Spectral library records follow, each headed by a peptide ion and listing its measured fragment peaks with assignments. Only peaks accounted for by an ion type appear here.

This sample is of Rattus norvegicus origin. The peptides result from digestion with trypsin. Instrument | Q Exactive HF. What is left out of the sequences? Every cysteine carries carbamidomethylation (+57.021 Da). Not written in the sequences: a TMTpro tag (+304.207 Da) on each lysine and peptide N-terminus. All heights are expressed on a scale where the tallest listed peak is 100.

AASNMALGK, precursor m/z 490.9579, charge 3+
184.072 → 2 <int(SN-18)>
202.082 → 1 <int(SN)>
305.214 → 3 <cleaved tag>
348.256 → 1 <a1>
376.251 → 7 <b1>
447.288 → 10 <b2>
451.320 → 11 <y1>
508.341 → 57 <y2>
516.310 → 9 <b3-18>
534.320 → 10 <b3>
620.369 → 5 <a4>
621.425 → 24 <y3>
630.353 → 11 <b4-18>
648.363 → 100 <b4>
692.462 → 7 <y4>
751.409 → 4 <a5>
779.403 → 20 <b5>
822.446 → 2 <a6>
833.413 → 2 <b6-17>
850.440 → 12 <b6>
1002.537 → 1 <b8-18>
ID confidence: 0.99

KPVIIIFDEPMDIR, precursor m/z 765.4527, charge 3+
120.081 → 34 <imm F>
175.119 → 25 <y1>
197.129 → 9 <int(PV)>
288.203 → 100 <y2>
305.215 → 25 <cleaved tag>
342.130 → 9 <int(DEP)>
344.128 → 11 <int(PMD)>
631.324 → 37 <y5>
709.522 → 16 <a1>
737.517 → 46 <b1>
760.366 → 53 <y6>
875.393 → 11 <y7>
905.643 → 15 <a3>
933.638 → 36 <b3>
1018.727 → 9 <a4>
1022.458 → 25 <y8>
1046.723 → 62 <b4>
1135.546 → 26 <y9>
1159.808 → 58 <b5>
1248.630 → 22 <y10>
1272.891 → 28 <b6>
1361.716 → 15 <y11>
1534.986 → 24 <b8>
1557.836 → 64 <y13>
1664.031 → 11 <b9>
2294.344 → 30 <parent>
ID confidence: 0.99